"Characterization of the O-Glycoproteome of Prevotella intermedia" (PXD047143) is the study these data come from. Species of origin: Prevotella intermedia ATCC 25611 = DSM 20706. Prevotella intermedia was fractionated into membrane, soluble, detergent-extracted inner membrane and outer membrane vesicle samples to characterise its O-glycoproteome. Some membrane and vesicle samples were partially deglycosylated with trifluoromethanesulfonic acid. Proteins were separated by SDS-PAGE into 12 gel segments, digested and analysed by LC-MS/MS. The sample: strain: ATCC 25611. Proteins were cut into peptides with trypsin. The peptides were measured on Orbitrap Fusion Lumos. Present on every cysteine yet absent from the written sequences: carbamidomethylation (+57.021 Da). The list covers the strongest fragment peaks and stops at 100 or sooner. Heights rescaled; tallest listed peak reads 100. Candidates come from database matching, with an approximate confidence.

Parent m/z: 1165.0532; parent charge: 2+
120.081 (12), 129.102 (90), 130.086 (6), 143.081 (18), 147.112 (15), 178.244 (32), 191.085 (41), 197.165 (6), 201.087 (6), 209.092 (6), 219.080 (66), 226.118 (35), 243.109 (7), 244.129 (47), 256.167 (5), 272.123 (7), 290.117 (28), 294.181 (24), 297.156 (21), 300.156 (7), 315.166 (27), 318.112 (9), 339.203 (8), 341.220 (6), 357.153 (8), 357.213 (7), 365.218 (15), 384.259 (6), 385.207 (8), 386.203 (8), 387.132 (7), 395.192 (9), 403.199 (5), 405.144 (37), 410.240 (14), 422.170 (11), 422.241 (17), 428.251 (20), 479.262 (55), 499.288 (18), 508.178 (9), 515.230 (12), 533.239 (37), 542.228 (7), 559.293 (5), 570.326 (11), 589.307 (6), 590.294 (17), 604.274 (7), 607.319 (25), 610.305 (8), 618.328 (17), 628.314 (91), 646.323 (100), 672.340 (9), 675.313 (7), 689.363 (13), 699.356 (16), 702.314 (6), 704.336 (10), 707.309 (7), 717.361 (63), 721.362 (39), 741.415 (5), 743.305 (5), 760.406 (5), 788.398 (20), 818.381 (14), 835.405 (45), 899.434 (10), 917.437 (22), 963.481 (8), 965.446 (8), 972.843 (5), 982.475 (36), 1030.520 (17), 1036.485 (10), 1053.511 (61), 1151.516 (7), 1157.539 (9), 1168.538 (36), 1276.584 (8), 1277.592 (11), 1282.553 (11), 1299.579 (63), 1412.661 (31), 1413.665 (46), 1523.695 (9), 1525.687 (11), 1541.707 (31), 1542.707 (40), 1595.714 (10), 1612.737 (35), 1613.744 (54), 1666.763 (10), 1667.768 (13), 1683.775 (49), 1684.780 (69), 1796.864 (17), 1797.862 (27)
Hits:
* SMADKLAAEIMDAFNNQGGAFK - high, 99%
Mods: none
Error: +1.7 ppm
Backbone bonds with an ion: 20 of 21
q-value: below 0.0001
Peak annotations:
imm F	120.081
y1-H2O	129.102
y1-NH3	130.086
int AA	143.081
y1	147.112
a2	191.085
int AE	201.087
b2	219.080
int NQ	243.109
int DK	244.129
int LAA	256.167
int AAE	272.123
b3	290.117
y2	294.181
int ADK	315.166
int MAD	318.112
int NNQ	357.153
int DKL	357.213
y3	365.218
int KLAA	384.259
int LAAE	385.207
b4-H2O	387.132
b4	405.144
y4	422.241
int ADKL	428.251
y5	479.262
b5-H2O	515.230
b5	533.239
y6-NH3	590.294
y6	607.319
a6	618.328
b6-H2O	628.314
b6	646.323
a7	689.363
b7-H2O	699.356
y7-NH3	704.336
b7	717.361
y7	721.362
a8	760.406
b8	788.398
y8-NH3	818.381
y8	835.405
b9-H2O	899.434
b9	917.437
y9-NH3	965.446
y9	982.475
b10	1030.520
y10-NH3	1036.485
y10	1053.511
y11-NH3	1151.516
y11	1168.538
b12	1276.584
b12 M+1	1277.592
y12-NH3	1282.553
y12	1299.579
y13	1412.661
y13 M+1	1413.665
y14-H2O	1523.695
y14	1541.707
y14 M+1	1542.707
y15-NH3	1595.714
y15	1612.737
y15 M+1	1613.744
y16-NH3	1666.763
y16-NH3 M+1	1667.768
y16	1683.775
y16 M+1	1684.780
y17	1796.864
y17 M+1	1797.862